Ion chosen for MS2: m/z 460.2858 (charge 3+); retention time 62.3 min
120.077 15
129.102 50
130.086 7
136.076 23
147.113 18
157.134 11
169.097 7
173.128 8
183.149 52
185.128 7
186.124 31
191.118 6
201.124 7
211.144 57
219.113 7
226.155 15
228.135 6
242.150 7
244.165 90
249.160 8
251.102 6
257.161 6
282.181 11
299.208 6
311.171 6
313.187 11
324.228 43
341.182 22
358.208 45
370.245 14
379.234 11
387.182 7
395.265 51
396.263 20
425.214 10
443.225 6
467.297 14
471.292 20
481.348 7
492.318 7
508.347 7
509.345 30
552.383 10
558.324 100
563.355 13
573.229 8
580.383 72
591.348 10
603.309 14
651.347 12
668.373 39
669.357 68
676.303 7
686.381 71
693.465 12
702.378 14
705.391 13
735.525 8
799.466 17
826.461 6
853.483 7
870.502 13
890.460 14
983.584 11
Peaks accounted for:
* 147.113 = y1+ +K
* 244.165 = y2+ +P
* 358.208 = y3+ +N
* 471.292 = y4+ +I
* 558.324 = y5+ +S
* 686.381 = y6+ +Q
* 799.466 = y7+ +L
* 870.502 = y8+ +A
* 983.584 = y9+ +I
* 186.124 = b2+ +GK
* 396.263 = b4+ +PI
* 509.345 = b5+ +I
* 580.383 = b6+ +A
* 693.465 = b7+ +L
* 129.102 = y1-H2O+
* 130.086 = y1-NH3+
* 226.155 = y2-H2O+
* 341.182 = y3-NH3+
* 668.373 = y6-H2O+
* 669.357 = y6-NH3+
* 853.483 = y8-NH3+
* 169.097 = b2-NH3+
* 379.234 = b4-NH3+
* 492.318 = b5-NH3+
* 563.355 = b6-NH3+
* 282.181 = b6-NH3++
* 481.348 = a5+
* 552.383 = a6+
* 157.134 = internal IA-CO
* 173.128 = internal SI-CO
* 183.149 = internal PI-CO
* 185.128 = internal IA
* 201.124 = internal SI
* 211.144 = internal PI
* 228.135 = internal IN
* 242.150 = internal LQ
* 313.187 = internal ALQ
* 324.228 = internal PII
* 395.265 = internal PIIA
* 443.225 = internal QSIN
* 508.347 = internal PIIAL
Plausible peptides:
1) GKPIIALQSINPK (99%)
PTMs: none
Chemical formula: C63H111N17O17
Calculated monoisotopic mass: 1377.8344 Da
Precursor error: +0.9 ppm
Share of listed intensity explained: 82%
Cleavages seen: 10 of 12
Precursor neutral mass: 1377.836 Da
Residues the ladder does not order: G1-K2, P3-I4

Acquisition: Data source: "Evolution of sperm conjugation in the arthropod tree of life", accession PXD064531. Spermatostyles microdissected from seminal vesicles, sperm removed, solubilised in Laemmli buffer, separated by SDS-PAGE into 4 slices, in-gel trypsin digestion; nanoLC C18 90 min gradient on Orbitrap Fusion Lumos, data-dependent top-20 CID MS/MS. The enzyme used for digestion was trypsin. Source instrument: Orbitrap Fusion Lumos.